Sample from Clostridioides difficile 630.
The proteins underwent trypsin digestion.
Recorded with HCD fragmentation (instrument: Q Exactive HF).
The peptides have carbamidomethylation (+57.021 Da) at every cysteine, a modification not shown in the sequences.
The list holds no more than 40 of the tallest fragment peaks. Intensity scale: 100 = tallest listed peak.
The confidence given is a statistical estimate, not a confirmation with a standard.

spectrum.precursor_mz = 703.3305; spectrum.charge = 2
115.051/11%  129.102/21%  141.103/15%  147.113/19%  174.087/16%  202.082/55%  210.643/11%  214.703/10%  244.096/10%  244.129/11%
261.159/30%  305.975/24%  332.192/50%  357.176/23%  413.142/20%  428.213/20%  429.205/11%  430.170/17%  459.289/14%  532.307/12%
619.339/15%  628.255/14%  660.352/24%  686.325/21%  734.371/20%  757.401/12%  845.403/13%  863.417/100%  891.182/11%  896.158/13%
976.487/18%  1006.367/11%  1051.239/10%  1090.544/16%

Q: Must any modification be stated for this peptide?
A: No, there is none to report.

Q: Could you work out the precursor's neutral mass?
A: Multiplying (m/z − 1.00728) by 2 gives a neutral mass of 1404.646 Da.

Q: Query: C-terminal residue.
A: The residue is lysine (K).

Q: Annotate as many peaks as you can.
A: y1 +K at 147.113; y2 +N at 261.159; y3 +A at 332.192; y5 +SI at 532.307; y6 +S at 619.339; y7 +D at 734.371; y8 +E at 863.417; y9 +I at 976.487; y10 +N at 1090.544; b2 +NS at 202.082; b4 +NN at 430.170; y1-H2O at 129.102; y2-NH3 at 244.129; y8-H2O at 845.403; b4-NH3 at 413.142; a2 at 174.087; int NIE at 357.176

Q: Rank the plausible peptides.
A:
* NSNNIEDSSIANK [0.99]

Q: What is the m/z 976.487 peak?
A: m/z 976.487 is labelled y9, which refers to the last 9 residues (IEDSSIANK), charge 1+.

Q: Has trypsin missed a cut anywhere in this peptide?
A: None were missed.